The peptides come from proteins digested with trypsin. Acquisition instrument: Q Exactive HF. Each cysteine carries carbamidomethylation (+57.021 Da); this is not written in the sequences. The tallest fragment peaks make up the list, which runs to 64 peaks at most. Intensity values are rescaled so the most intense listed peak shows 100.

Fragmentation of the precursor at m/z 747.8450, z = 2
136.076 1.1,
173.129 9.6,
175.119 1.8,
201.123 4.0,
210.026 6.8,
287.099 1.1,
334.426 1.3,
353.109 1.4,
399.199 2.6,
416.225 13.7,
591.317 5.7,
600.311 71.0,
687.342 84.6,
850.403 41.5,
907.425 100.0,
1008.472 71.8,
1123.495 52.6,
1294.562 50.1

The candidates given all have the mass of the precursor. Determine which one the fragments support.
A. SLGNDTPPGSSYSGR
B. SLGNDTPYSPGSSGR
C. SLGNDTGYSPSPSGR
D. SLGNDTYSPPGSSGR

C.

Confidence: 99%
Peak annotations: 136.076: immonium Y, 173.129: a2, 175.119: y1, 201.123: b2, 287.099: GND internal, 399.199: y4-17, 416.225: y4, 600.311: y6, 687.342: y7, 850.403: y8, 907.425: y9, 1008.472: y10, 1123.495: y11, 1294.562: y13